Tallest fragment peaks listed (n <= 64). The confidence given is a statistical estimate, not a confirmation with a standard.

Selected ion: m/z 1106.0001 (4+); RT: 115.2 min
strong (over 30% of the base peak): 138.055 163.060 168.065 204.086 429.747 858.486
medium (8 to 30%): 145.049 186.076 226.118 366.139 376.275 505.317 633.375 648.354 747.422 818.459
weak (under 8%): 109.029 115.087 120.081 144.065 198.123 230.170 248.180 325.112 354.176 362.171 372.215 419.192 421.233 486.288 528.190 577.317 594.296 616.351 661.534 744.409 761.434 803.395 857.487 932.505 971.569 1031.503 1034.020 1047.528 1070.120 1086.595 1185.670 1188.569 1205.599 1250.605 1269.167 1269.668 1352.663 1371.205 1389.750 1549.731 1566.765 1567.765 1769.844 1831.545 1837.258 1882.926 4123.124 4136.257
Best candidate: none found

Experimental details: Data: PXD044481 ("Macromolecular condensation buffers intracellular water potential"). The sample material stems from Mus musculus. The sample: material: primary lung fibroblasts; tmt channels: control, hypoosmotic, hyperosmotic, low temperature, high temperature (duplicates) mixed in one run. The digestion used trypsin. Instrument used: Q Exactive. Fragmentation used: HCD.